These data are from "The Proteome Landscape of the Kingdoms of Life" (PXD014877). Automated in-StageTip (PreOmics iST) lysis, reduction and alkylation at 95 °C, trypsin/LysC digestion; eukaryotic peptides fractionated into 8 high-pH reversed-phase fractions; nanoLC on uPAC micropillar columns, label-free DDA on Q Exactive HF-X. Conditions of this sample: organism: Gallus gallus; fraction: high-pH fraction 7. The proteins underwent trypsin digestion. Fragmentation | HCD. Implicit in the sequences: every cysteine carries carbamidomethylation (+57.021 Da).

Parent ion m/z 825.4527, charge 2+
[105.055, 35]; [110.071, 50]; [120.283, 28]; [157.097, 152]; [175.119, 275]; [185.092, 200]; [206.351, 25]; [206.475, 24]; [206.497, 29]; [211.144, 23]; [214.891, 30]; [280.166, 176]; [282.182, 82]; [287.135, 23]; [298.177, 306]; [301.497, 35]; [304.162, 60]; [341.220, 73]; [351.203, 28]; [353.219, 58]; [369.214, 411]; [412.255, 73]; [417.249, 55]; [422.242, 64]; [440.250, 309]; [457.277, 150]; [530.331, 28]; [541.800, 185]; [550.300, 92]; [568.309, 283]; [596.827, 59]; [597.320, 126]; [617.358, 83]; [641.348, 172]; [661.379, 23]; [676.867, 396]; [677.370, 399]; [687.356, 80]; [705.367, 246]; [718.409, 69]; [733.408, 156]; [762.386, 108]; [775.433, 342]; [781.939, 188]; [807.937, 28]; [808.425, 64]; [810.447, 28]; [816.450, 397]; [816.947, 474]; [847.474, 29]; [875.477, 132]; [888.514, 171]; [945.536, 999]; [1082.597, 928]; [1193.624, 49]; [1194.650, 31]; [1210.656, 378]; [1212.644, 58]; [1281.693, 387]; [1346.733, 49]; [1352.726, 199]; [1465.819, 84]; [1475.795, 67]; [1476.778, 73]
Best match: SPLAAQHGLGTSLLER
Reliability: secure
Runners-up: none
Molecular formula: C71H120N22O23; Calculated monoisotopic mass: 1648.8897 Da; Mass error: +0.7 ppm; Cleavages seen: 15 of 15; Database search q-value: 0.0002; Species: Gallus gallus; Measured neutral mass: 1648.891 Da; Order not shown by the fragments: none
Fragment assignments: 110.071 = immonium H; 157.097 = a2; 175.119 = y1; 185.092 = b2; 211.144 = internal PL; 280.166 = b3-H2O; 282.182 = internal PLA; 287.135 = y2-NH3; 298.177 = b3; 304.162 = y2; 341.220 = a4; 351.203 = b4-H2O; 353.219 = internal PLAA; 369.214 = b4; 412.255 = a5; 417.249 = y3; 422.242 = b5-H2O; 440.250 = b5; 530.331 = y4; 541.800 = y10++; 550.300 = b6-H2O; 568.309 = b6; 596.827 = y11-H2O++; 597.320 = y11-NH3++; 617.358 = y5; 641.348 = y12++; 676.867 = y13++; 677.370 = a7; 687.356 = b7-H2O; 705.367 = b7; 718.409 = y6; 733.408 = y14++; 762.386 = b8; 775.433 = y7; 781.939 = y15++; 816.450 = prec-H2O++; 816.947 = prec-NH3++; 847.474 = a9; 875.477 = b9; 888.514 = y8; 945.536 = y9; 1082.597 = y10; 1193.624 = y11-NH3; 1210.656 = y11; 1281.693 = y12; 1346.733 = b14; 1352.726 = y13; 1465.819 = y14; 1475.795 = b15